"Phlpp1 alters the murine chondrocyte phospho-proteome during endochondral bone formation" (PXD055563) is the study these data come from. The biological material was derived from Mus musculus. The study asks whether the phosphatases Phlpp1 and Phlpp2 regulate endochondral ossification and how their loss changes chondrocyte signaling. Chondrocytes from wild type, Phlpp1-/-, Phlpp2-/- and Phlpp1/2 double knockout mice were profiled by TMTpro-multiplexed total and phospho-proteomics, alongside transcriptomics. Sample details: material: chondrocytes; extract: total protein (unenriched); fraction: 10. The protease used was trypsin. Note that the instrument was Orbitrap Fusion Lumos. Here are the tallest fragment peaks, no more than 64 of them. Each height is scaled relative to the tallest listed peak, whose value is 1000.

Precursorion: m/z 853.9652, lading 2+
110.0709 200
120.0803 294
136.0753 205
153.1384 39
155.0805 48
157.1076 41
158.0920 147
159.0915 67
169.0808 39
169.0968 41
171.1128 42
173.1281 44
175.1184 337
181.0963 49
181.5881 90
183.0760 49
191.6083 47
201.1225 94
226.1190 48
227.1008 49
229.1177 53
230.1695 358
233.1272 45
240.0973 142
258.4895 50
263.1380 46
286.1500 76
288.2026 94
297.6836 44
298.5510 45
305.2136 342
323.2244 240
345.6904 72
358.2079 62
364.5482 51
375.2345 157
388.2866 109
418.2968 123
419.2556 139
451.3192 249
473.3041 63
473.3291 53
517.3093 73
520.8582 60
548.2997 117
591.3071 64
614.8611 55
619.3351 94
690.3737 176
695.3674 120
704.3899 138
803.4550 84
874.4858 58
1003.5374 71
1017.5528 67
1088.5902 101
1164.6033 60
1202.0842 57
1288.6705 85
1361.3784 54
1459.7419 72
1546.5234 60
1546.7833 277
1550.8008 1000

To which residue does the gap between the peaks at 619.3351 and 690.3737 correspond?
Measured gap 71.0386 versus residue mass 71.0371: a match to alanine (A).

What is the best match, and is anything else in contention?
- (+304.21)-NAEALAELSESLR (0.99)

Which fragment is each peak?
157.11 -> y1-H2O; 158.09 -> y1-NH3; 175.12 -> y1; 288.20 -> y2; 305.21 -> tag ion; 358.21 -> y3-NH3; 375.23 -> y3; 419.26 -> b1; 591.31 -> y5; 619.34 -> b3; 690.37 -> b4; 704.39 -> y6; 803.46 -> b5; 874.49 -> b6; 1003.54 -> b7; 1017.55 -> y9; 1088.59 -> y10; 1288.67 -> y12

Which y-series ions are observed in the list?
y1, y2, y3, y5, y6, y9, y10 and y12.

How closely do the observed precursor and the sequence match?
The error is -0.7 ppm relative to the theoretical m/z of 853.9658.